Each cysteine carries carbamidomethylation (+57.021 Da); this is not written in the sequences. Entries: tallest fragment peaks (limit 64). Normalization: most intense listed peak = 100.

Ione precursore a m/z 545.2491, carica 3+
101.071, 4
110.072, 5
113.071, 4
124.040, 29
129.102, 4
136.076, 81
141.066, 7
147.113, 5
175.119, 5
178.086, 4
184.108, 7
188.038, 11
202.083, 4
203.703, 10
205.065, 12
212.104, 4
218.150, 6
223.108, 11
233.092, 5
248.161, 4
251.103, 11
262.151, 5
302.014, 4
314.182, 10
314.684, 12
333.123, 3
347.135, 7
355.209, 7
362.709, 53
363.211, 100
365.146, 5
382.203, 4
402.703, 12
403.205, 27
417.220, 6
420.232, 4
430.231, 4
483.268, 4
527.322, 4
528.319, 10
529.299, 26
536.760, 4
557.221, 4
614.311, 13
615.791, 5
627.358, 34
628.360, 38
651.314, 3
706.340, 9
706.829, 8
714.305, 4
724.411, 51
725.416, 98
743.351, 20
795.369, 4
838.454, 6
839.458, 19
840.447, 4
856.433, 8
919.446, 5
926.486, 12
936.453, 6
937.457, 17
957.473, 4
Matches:
  GM[Oxidation]QAGTDTLEMQHAK (confidence 0.90)
Modifications: oxidation on M2
Chemical formula: C65H108N20O25S2
Calculated monoisotopic mass: 1632.7236 Da
Precursor mass error: +1.1 ppm
Backbone bonds with an ion: 12 of 14
Neutral mass: 1632.725 Da
Fragment ions:
101.071, 4 (imm. Q)
110.072, 5 (imm. H)
113.071, 4 (?)
124.040, 29 (?)
129.102, 4 (y1-H2O)
136.076, 81 (?)
141.066, 7 (b2-CH4SO)
147.113, 5 (y1)
175.119, 5 (?)
178.086, 4 (?)
184.108, 7 (?)
188.038, 11 (?)
202.083, 4 (?)
203.703, 10 (?)
205.065, 12 (b2)
212.104, 4 (?)
218.150, 6 (y2)
223.108, 11 (?)
233.092, 5 (?)
248.161, 4 (?)
251.103, 11 (?)
262.151, 5 (?)
302.014, 4 (?)
314.182, 10 (?)
314.684, 12 (?)
333.123, 3 (b3)
347.135, 7 (?)
355.209, 7 (y3)
362.709, 53 (?)
363.211, 100 (?)
365.146, 5 (?)
382.203, 4 (?)
402.703, 12 (?)
403.205, 27 (?)
417.220, 6 (?)
420.232, 4 (?)
430.231, 4 (?)
483.268, 4 (y4)
527.322, 4 (?)
528.319, 10 (?)
529.299, 26 (?)
536.760, 4 (y9(2+))
557.221, 4 (?)
614.311, 13 (y5)
615.791, 5 (y11(2+))
627.358, 34 (?)
628.360, 38 (?)
651.314, 3 (y12(2+))
706.340, 9 (y13-H2O(2+))
706.829, 8 (y13-NH3(2+))
714.305, 4 (b8-CH4SO)
724.411, 51 (?)
725.416, 98 (?)
743.351, 20 (y6)
795.369, 4 (?)
838.454, 6 (?)
839.458, 19 (?)
840.447, 4 (?)
856.433, 8 (y7)
919.446, 5 (?)
926.486, 12 (?)
936.453, 6 (?)
937.457, 17 (?)
957.473, 4 (y8)

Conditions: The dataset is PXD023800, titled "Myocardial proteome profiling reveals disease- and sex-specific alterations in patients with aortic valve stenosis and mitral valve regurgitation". The sample was prepared from Homo sapiens. enzyme=trypsin. Fragment ions were generated by HCD.